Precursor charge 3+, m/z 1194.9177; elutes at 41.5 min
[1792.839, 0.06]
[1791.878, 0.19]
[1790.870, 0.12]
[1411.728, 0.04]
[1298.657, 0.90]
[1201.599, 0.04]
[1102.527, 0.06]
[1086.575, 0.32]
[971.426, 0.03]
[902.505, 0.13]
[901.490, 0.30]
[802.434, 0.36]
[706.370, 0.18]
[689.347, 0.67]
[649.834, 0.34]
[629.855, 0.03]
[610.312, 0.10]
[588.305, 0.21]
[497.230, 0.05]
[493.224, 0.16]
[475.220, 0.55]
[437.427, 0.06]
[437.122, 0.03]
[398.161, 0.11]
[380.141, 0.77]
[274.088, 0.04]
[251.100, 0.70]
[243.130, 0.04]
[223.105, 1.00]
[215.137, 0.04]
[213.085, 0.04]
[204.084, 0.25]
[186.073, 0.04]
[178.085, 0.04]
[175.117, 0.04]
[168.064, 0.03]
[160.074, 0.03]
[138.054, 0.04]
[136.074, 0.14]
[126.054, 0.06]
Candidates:
* FEQEM[Oxidation]VRAAASSSPERSYELPDGQVITIGNER	90%
Molecular formula: C151H240N44O55S
Calculated mass: 3581.7056 Da
Intensity explained: 89%
Backbone bonds with an ion: 11 of 31
From protein: Beta-actin-like protein 2 (ACTBL2, Q562R1)
Protein's organism: Homo sapiens
Precursor neutral mass: 3581.731 Da
Fragment assignments: 175.117: y1 | 475.220: y4 | 588.305: y5 | 689.347: y6 | 802.434: y7 | 901.490: y8 | 1086.575: y10 | 1201.599: y11 | 1298.657: y12 | 649.834: y12(2+) | 1411.728: y13 | 706.370: y13(2+) | 1790.870: y16 | 1792.839: b16 | 213.085: internal-PD | 215.137: internal-IT | 223.105: internal-SY-28 | 243.130: internal-EL | 251.100: internal-SY | 380.141: internal-SYE | 398.161: internal-PDGQ | 493.224: internal-SYEL | 497.230: internal-PDGQV | 610.312: internal-PDGQVI | 136.074: imm. Y | 1791.878: y16 iso1

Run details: Sample source (organism): Homo sapiens. MS2 fragmentation method: HCD.